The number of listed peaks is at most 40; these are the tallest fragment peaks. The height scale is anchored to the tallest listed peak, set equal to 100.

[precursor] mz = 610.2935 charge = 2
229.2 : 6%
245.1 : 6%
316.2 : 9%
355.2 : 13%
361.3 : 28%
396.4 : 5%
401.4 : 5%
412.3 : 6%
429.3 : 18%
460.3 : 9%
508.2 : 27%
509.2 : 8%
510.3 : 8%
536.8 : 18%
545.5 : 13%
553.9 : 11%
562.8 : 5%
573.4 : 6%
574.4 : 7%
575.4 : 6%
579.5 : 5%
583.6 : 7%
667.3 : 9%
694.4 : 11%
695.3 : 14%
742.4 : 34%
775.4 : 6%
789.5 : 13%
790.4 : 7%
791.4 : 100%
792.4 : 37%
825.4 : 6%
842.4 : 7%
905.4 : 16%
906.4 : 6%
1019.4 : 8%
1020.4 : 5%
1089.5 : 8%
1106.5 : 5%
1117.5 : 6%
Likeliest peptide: ISNNPWFGER 99%
Chemical formula: C55H78N16O16
Precursor mass error: -4.7 ppm
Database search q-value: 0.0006
Protein's organism: Pseudomonas putida
Observed mass: 1218.572 Da
Residues the ladder does not order: G8-R10
Identified fragments: 361.3 -> y3 | 396.4 -> y6^2 | 401.4 -> a4 | 412.3 -> b4-17 | 429.3 -> b4 | 508.2 -> y4 | 553.9 -> y9^2 | 694.4 -> y5 | 695.3 -> b6-17 | 791.4 -> y6 | 792.4 -> y6 isotope | 842.4 -> b7-17 | 905.4 -> y7 | 906.4 -> y7 isotope | 1019.4 -> y8 | 1020.4 -> y8 isotope | 1089.5 -> y9-17 | 1106.5 -> y9

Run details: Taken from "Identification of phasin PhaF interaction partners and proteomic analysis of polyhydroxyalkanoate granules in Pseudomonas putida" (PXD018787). The specimen is from Pseudomonas putida KT2440. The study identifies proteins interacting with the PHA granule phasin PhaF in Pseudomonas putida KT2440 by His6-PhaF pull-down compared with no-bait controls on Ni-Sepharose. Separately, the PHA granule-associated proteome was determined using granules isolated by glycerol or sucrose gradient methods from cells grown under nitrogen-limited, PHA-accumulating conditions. Sample details: strain: KT2440; material: PHA granules; medium: M63 nitrogen-limited minimal medium with 15 mM sodium octanoate; time: 24 hours; extract: sucrose gradient granule isolation. Digestion enzyme: trypsin. MS/MS on LTQ Orbitrap Velos, fragmentation by CID. Fragment m/z values are accurate only to about 0.5.